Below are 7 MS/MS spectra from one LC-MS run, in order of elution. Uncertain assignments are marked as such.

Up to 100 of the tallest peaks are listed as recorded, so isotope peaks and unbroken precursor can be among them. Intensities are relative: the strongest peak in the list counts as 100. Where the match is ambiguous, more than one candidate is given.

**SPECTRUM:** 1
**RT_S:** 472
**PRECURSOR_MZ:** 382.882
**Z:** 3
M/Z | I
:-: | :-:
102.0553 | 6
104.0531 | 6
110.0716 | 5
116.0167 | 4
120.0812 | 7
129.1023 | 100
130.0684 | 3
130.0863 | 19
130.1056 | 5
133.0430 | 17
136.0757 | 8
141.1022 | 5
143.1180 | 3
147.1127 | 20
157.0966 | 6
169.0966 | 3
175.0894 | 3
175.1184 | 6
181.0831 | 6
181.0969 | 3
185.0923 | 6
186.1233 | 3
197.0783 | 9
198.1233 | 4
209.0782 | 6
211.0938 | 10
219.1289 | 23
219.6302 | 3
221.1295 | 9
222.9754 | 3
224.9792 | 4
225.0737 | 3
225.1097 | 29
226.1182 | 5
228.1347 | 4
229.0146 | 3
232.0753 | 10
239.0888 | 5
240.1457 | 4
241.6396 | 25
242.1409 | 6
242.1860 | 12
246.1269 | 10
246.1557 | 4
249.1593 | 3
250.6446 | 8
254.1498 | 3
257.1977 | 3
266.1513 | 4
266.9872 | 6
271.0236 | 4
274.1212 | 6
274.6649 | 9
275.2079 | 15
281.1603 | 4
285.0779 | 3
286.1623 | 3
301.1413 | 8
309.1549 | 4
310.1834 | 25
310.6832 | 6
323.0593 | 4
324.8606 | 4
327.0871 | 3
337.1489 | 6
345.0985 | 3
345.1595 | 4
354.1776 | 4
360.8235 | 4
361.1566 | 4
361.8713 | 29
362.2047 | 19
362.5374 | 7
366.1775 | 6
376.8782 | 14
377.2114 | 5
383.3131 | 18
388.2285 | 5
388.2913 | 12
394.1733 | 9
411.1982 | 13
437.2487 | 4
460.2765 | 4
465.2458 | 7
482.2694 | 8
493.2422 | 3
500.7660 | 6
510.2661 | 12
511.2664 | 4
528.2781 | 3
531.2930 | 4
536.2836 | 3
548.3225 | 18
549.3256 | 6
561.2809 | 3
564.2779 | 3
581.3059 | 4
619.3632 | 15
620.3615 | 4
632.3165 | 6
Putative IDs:
1. EGK(+57.02)GVAC(+57.02)LKK - 0.65
2. (+57.02)-EGKGVAC(+57.02)LKK - 0.05
Too few site-determining ions to place the modification firmly.
Identified fragments (top candidate):
a1: 102.0553
y1-H2O: 129.1023
y1-NH3: 130.0863
y1-H2O isotope: 130.1056
immonium C(cam): 133.0430
y1: 147.1127
int GVA: 228.1347
y2-H2O: 257.1977
y4-NH3^2+: 266.1513
y4^2+: 274.6649
y2: 275.2079
y5^2+: 310.1834
y5^2+ isotope: 310.6832
int AC(+57.02)L: 345.1595
b3-H2O: 354.1776
prec-H2O^3+: 376.8782
prec-H2O^3+ isotope: 377.2114
y7^2+: 388.2285
y3: 388.2913
b4-H2O: 411.1982
b9^2+: 500.7660
b5-H2O: 510.2661
b5-H2O isotope: 511.2664
b5: 528.2781
y4-NH3: 531.2930
y4: 548.3225
y4 isotope: 549.3256
b6-H2O: 581.3059
y5: 619.3632
y5 isotope: 620.3615

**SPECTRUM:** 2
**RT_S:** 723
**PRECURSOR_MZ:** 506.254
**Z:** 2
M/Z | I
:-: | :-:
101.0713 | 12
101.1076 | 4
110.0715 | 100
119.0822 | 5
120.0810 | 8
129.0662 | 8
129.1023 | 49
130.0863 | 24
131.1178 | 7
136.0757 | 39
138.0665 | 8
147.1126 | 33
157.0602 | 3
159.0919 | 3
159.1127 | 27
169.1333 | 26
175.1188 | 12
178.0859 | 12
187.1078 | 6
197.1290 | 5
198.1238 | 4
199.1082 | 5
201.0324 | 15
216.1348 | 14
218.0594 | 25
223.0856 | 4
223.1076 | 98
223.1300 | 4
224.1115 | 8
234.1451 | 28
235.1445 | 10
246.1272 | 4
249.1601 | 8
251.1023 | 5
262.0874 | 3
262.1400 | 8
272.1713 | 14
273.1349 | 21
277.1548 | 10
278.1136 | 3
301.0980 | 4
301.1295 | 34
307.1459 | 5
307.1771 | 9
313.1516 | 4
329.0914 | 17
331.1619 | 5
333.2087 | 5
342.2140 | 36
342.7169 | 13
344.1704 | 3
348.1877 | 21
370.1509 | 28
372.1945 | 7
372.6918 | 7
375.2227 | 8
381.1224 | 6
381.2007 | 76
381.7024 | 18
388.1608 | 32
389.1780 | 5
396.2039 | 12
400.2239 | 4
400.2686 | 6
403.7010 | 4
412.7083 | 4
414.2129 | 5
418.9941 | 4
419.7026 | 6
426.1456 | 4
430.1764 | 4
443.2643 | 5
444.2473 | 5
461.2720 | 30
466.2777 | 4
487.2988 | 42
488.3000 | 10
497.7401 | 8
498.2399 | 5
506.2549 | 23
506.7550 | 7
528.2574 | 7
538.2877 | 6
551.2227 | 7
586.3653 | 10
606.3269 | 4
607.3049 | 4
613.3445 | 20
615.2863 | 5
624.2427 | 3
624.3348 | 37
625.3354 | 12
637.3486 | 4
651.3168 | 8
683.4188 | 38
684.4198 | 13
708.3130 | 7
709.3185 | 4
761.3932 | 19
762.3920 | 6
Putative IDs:
1. C(+39.99)GQPVSKPR - 0.75
Identified fragments:
immonium Q: 101.0713
immonium K: 101.1076
y1: 175.1188
b2: 201.0324
y4-H2O^2+: 235.1445
y2: 272.1713
a3: 301.0980
b3: 329.0914
y6-H2O^2+: 333.2087
y6^2+: 342.2140
y6^2+ isotope: 342.7169
y3: 400.2686
b4: 426.1456
y4: 487.2988
y4 isotope: 488.3000
prec-NH3^2+: 497.7401
prec-NH3^2+ isotope: 498.2399
prec^2+: 506.2549
prec^2+ isotope: 506.7550
y5: 586.3653
y6: 683.4188
y6 isotope: 684.4198

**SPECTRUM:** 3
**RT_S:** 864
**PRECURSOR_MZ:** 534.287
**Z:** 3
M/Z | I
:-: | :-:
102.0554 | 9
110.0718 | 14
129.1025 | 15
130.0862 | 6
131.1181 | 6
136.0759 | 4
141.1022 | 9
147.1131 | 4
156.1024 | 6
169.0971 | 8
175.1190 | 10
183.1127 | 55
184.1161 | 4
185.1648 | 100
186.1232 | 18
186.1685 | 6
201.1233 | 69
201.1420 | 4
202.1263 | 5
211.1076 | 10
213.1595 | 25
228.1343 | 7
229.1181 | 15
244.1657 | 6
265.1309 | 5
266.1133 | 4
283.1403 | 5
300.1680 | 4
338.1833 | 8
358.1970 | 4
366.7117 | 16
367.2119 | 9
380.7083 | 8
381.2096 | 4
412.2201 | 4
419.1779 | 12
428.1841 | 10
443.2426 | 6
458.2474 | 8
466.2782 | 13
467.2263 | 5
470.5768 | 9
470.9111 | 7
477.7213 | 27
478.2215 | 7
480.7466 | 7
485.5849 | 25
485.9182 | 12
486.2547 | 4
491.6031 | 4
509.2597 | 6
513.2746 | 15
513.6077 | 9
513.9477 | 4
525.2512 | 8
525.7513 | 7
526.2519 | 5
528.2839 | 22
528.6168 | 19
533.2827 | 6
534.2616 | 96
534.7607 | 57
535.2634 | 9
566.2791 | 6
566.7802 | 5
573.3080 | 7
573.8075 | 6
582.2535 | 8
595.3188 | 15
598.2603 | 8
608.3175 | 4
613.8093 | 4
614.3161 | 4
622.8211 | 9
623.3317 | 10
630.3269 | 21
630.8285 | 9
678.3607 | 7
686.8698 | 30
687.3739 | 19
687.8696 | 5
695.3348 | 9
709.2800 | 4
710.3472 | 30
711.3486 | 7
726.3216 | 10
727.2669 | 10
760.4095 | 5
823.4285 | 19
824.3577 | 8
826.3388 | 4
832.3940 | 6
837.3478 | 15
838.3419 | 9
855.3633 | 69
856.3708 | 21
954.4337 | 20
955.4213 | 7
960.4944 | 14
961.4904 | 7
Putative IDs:
1. EVLNK(+57.02)HIDEYRK - 0.75
Identified fragments:
a1: 102.0554
immonium H: 110.0718
y1-H2O: 129.1025
y1-NH3: 130.0862
immonium Y: 136.0759
y1: 147.1131
a2: 201.1233
a2 isotope: 202.1263
b2-H2O: 211.1076
b2: 229.1181
b6-H2O^2+: 380.7083
b6-H2O^2+ isotope: 381.2096
y6^2+: 412.2201
y10^3+: 458.2474
y3: 466.2782
y7^2+: 480.7466
prec-H2O^3+: 528.2839
prec-H2O^3+ isotope: 528.6168
y8^2+: 573.3080
y8^2+ isotope: 573.8075
y4: 595.3188
y9^2+: 630.3269
y9^2+ isotope: 630.8285
y10-NH3^2+: 678.3607
y10^2+: 686.8698
y10^2+ isotope: 687.3739
y10^2+ 2nd isotope: 687.8696
y5: 710.3472
y5 isotope: 711.3486
b6-H2O: 760.4095
y6: 823.4285
y7: 960.4944
y7 isotope: 961.4904

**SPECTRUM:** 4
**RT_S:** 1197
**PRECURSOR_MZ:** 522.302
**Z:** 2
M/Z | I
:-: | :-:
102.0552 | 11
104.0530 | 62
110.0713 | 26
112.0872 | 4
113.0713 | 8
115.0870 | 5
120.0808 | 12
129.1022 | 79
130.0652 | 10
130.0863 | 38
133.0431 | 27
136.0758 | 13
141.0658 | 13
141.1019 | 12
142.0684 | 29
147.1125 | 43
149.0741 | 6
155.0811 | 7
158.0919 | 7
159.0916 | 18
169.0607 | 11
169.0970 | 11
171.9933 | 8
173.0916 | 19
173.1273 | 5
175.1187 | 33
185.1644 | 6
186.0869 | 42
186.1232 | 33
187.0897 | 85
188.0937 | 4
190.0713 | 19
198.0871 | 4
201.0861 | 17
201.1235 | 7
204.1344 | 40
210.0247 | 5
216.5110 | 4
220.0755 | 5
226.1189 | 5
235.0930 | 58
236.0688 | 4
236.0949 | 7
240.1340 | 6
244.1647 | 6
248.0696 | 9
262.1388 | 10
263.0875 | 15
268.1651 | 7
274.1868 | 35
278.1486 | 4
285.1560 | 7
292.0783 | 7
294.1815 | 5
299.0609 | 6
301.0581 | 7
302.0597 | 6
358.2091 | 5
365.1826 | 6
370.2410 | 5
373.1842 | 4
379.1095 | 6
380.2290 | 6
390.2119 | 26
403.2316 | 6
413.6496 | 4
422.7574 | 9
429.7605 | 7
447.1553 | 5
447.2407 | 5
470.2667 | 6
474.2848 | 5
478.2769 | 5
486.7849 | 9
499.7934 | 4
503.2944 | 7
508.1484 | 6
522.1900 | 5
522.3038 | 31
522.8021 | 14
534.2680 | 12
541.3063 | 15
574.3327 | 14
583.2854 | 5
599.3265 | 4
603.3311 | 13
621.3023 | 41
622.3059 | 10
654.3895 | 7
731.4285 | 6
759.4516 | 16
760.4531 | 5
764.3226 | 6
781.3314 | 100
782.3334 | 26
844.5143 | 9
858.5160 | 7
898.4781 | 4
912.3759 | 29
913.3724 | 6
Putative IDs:
1. ANVK(+57.02)AIWGK - 0.90
PTMs: carbamidomethylation on K4
Molecular formula: C48H78N14O12
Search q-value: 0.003
Identified fragments:
y1-H2O: 129.1022
y1-NH3: 130.0863
y1: 147.1125
a2: 158.0919
immonium W: 159.0916
b2-NH3: 169.0607
b2: 186.0869
y2-H2O: 186.1232
y2: 204.1344
b3: 285.1560
int K(+57.02)AI: 370.2410
y3-NH3: 373.1842
y6^2+: 380.2290
y3: 390.2119
y7^2+: 429.7605
b4: 470.2667
y8-NH3^2+: 478.2769
y8^2+: 486.7849
y4: 503.2944
prec^2+: 522.3038
prec^2+ isotope: 522.8021
b5: 541.3063
y5: 574.3327
b6: 654.3895
y6: 759.4516
y6 isotope: 760.4531
y7: 858.5160

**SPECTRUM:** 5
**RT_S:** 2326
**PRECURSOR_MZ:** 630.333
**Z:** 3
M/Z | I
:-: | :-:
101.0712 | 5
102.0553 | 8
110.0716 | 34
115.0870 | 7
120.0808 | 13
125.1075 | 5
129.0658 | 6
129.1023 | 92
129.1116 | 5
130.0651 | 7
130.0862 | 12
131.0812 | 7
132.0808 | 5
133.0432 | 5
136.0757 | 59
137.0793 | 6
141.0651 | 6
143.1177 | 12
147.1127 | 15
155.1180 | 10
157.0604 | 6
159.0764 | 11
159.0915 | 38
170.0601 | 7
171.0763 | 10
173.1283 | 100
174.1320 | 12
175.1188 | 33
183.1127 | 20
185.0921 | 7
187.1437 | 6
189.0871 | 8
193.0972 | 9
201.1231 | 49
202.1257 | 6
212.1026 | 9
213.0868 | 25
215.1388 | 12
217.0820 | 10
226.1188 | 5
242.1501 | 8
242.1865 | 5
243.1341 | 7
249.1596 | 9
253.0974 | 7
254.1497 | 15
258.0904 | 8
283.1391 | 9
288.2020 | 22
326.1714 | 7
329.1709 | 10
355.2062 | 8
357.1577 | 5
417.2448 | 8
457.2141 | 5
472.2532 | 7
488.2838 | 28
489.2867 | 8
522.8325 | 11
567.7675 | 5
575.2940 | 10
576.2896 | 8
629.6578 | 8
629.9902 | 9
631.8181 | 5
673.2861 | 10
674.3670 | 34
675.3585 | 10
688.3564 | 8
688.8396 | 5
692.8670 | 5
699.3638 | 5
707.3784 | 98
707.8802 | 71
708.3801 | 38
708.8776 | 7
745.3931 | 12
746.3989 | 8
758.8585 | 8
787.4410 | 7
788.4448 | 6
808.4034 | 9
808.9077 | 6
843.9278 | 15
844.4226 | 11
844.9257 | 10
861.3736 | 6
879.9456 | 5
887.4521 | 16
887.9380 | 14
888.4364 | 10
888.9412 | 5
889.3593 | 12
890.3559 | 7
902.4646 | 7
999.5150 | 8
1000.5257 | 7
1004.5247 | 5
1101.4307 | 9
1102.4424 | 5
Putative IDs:
1. LSASDPC(+57.02)VLELEELRR via the M+2 peak - 0.90
PTMs: carbamidomethylation on C7
Molecular formula: C79H135N23O28S
Organism: Salmo salar
Identified fragments:
immonium E: 102.0553
immonium R: 129.1116
immonium C(cam): 133.0432
a2: 173.1283
a2 isotope: 174.1320
y1: 175.1188
b2-H2O: 183.1127
b2: 201.1231
b2 isotope: 202.1257
b3-H2O: 254.1497
int PC(+57.02)V: 357.1577
prec^3+: 629.6578
prec^3+ isotope: 629.9902
y11^2+: 707.3784
y11^2+ isotope: 707.8802
y11^2+ 2nd isotope: 708.3801
y11^2+ 3rd isotope: 708.8776
y13^2+: 808.4034
y13^2+ isotope: 808.9077
y14^2+: 843.9278
y14^2+ isotope: 844.4226
y14^2+ 2nd isotope: 844.9257
y15^2+: 887.4521

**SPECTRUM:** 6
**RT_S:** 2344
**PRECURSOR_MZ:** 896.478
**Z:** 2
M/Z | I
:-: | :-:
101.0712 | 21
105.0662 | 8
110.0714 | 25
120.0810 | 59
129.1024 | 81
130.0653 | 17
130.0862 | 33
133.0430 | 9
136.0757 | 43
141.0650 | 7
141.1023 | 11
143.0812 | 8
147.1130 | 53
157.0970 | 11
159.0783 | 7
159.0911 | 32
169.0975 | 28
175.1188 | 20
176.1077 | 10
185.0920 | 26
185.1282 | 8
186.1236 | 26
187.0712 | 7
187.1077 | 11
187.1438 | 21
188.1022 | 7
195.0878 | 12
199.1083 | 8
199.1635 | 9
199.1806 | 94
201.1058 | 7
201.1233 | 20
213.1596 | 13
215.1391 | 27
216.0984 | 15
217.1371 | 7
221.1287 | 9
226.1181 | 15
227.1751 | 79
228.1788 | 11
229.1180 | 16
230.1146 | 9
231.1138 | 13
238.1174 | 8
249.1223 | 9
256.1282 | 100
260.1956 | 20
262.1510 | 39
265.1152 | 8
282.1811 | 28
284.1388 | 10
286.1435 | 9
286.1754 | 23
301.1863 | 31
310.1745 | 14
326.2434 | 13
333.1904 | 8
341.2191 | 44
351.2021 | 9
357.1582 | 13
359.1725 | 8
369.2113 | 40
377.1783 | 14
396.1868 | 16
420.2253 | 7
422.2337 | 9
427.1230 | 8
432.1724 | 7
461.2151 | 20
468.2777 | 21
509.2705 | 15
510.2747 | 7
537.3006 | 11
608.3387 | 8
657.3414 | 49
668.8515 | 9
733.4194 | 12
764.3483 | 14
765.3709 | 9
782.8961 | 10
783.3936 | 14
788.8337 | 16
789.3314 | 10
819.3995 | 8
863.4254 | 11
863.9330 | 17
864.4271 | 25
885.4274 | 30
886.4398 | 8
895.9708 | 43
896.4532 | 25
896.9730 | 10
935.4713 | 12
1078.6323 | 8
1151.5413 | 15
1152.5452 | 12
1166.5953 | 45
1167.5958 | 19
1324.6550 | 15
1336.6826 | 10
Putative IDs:
1. SPAIVSAPLAPMPVC(+57.02)PGK - 0.99
PTMs: carbamidomethylation on C15
Molecular formula: C80H134N20O22S2
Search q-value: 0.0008
Organism: Salmo salar
Identified fragments:
y1-H2O: 129.1024
y1-NH3: 130.0862
immonium C(cam): 133.0430
y1: 147.1130
a2: 157.0970
b2: 185.0920
y2-H2O: 186.1236
y2-NH3: 187.1077
b3-H2O: 238.1174
b3: 256.1282
int PAI: 282.1811
y3: 301.1863
a4: 341.2191
b4-H2O: 351.2021
int PVC(+57.02): 357.1582
b4: 369.2113
y4: 461.2151
b5: 468.2777
int PLAPM: 510.2747
b6-H2O: 537.3006
b7-H2O: 608.3387
y6: 657.3414
y8: 885.4274
y11: 1166.5953
y11 isotope: 1167.5958
y13: 1324.6550

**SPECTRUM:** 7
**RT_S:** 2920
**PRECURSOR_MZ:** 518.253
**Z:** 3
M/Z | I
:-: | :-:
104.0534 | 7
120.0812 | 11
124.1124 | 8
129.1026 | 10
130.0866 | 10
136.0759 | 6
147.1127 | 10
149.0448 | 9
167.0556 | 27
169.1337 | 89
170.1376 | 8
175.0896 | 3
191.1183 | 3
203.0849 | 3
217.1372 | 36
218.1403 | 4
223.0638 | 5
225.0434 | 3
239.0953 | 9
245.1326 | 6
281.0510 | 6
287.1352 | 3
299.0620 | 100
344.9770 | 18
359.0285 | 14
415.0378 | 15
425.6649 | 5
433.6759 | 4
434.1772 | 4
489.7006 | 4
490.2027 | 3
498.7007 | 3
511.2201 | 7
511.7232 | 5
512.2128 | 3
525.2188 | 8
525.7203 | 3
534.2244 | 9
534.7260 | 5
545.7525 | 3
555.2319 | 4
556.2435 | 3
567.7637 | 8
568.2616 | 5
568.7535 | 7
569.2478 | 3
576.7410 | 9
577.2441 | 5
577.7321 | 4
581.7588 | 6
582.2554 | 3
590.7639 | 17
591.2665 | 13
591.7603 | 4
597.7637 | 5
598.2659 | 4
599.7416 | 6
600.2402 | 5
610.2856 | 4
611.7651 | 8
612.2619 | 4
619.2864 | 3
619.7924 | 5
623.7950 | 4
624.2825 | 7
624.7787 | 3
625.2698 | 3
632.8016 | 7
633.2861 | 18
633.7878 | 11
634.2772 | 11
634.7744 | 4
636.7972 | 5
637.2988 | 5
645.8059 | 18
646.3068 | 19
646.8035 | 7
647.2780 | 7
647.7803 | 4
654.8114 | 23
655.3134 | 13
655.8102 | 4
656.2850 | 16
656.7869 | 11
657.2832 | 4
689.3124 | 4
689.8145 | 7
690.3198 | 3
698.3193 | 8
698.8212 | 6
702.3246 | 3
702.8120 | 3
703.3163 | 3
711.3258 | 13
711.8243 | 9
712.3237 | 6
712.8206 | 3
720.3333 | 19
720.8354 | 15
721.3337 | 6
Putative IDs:
1. LMAFYETISQAIK and a potassium ion in place of a proton (+37.956 Da), position not fixed by the fragments - 0.90
Organism: Salmo salar
Identified fragments:
immonium M: 104.0534
immonium F: 120.0812
y1-H2O: 129.1026
y1-NH3: 130.0866
immonium Y: 136.0759
y1: 147.1127
a2: 217.1372
a2 isotope: 218.1403
b2: 245.1326
int SQA: 287.1352
y9^2+: 545.7525
y10-H2O^2+: 610.2856
y10^2+: 619.2864
y11-H2O^2+: 645.8059
y11-NH3^2+: 646.3068
y11-NH3^2+ isotope: 646.8035
y11^2+: 654.8114
y11^2+ isotope: 655.3134
y11^2+ 2nd isotope: 655.8102
y12-H2O^2+: 711.3258
y12-H2O^2+ isotope: 711.8243
y12-H2O^2+ 2nd isotope: 712.3237
y12-H2O^2+ 3rd isotope: 712.8206
y12^2+: 720.3333
y12^2+ isotope: 720.8354
y12^2+ 2nd isotope: 721.3337

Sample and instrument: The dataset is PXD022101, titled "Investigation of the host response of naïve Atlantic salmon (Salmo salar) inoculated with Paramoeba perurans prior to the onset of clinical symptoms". The origin of the sample is Salmo salar. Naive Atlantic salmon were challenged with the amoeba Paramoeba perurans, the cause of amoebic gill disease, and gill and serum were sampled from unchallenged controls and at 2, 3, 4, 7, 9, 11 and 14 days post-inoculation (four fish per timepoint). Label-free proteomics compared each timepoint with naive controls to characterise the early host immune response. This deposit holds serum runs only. Serum diluted in Tris/SDS buffer, reduced with DTT, FASP clean-up, iodoacetamide alkylation, trypsin digestion, C18 StageTip desalting; 60 min C18 nanoLC gradient, Q Exactive data-dependent top-12 HCD, label-free. Sample conditions: material: blood serum. Protease for the digest: trypsin. The instrument was Q Exactive, and the fragmentation method was HCD.